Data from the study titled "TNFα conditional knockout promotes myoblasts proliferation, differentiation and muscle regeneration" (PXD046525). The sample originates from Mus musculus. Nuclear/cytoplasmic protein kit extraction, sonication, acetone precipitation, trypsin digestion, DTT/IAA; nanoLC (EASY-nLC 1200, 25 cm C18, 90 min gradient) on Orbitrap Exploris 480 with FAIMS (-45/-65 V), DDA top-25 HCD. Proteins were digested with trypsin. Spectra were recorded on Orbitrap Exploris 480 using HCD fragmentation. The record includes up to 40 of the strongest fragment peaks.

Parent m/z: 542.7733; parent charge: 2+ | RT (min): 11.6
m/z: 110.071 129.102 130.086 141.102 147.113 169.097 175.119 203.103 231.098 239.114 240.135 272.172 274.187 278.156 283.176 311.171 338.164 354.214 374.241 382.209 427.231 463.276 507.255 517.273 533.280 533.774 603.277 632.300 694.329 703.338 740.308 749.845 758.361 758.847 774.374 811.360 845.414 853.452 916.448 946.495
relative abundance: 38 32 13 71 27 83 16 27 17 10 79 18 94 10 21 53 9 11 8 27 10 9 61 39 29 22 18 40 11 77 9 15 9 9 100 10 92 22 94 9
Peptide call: APAAAADAGDVR
Match confidence: secure, 99%
Alternatives: n/a
Mods: none
Calculated monoisotopic mass: 1083.5309 Da
Mass error: +1.1 ppm
Cleavages seen: 9 of 11
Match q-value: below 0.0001
Protein: Uncharacterized protein C1orf198 homolog (Q8C3W1)
Location: 79-90
Protein's organism: Mus musculus
Order not fixed by the main ion series: A8-D10
Matched peaks:
  175.12 y1
  274.19 y2
  517.27 y5
  632.30 y6
  703.34 y7
  774.37 y8
  845.41 y9
  916.45 y10
  507.26 y11^2
  169.10 b2
  240.14 b3
  311.17 b4
  382.21 b5
  811.36 b10
  141.10 a2
  283.18 a4
  354.21 a5